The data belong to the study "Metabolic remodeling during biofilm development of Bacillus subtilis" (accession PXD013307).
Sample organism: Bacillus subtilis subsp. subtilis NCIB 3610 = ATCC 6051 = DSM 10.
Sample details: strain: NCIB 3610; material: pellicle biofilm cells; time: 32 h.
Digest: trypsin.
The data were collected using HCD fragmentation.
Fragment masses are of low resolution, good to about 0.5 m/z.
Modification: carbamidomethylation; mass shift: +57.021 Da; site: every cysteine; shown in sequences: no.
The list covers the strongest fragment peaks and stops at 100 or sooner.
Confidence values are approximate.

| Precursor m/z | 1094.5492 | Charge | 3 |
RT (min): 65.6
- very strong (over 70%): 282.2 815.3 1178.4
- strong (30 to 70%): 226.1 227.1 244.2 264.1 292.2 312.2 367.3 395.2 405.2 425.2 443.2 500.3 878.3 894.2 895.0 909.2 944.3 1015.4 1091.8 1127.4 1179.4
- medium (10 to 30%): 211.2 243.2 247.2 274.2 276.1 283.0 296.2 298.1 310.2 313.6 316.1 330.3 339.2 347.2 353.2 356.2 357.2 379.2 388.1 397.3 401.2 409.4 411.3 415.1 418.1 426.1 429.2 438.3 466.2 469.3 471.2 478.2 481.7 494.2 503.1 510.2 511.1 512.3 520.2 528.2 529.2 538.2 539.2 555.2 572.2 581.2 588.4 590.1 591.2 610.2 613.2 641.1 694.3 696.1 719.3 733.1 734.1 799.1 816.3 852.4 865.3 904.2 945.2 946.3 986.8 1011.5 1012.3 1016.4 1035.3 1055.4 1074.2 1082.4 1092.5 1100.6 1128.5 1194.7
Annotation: a2 at 264.1, b2 at 292.2, b3-NH3 at 388.1, b3 at 405.2, y3 at 418.1, b4-NH3 at 503.1, b4 at 520.2, y4 at 555.2, y6 at 815.3, y6 M+1 at 816.3, b7-NH3 at 865.3, y15 2+ at 894.2, y7 at 944.3, y7 M+1 at 945.2, y17 2+ at 986.8, b8-H2O at 1011.5, b8-NH3 at 1012.3, y8 at 1015.4, y8 M+1 at 1016.4, y19 2+ at 1091.8, y20 2+ at 1127.4, y9 at 1178.4, y9 M+1 at 1179.4
Best candidate: QYIDSFQFAPLAIPVISNVYAEPYHQDR (0.99)
PTMs: none; Intensity explained: 29%; Bonds covered: 13 of 27; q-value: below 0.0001; Organism: Bacillus subtilis; Order taken from the database: Q1-Y2, S5-F8, P10-L11, A12-I13, P14-V19, P23-Y24, Q26-R28